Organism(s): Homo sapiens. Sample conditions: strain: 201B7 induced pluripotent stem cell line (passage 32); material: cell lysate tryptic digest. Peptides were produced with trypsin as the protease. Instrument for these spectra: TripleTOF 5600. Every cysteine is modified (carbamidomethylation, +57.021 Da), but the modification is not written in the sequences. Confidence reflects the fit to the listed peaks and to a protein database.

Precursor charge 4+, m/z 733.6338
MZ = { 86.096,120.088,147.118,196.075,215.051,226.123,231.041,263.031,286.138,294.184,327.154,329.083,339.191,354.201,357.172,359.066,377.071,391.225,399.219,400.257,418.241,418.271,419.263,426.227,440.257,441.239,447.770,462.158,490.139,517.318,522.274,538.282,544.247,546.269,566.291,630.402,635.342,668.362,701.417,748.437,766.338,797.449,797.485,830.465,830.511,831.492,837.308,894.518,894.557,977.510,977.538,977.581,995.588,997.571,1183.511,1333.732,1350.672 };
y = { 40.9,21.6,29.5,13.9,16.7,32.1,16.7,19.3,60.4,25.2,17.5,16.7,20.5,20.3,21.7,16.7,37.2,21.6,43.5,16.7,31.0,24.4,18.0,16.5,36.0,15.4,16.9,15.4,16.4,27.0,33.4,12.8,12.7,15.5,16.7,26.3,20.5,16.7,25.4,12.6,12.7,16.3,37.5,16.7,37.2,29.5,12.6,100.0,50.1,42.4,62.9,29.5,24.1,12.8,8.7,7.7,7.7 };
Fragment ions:
mz,ion
86.096,immonium L/I
286.138,b(3)
357.172,int(LQD)
399.219,b(4)
447.770,y(8)++
522.274,int(PPPVM)
797.449,b(8)
797.485,y(7)
894.557,y(8)
977.581,y(9)-H2O
995.588,y(9)
1350.672,b(13)-H2O
First choice: DGLLGDILQDLNTETPQITPPPVMILK, uncertain
Measured neutral mass: 2930.506 Da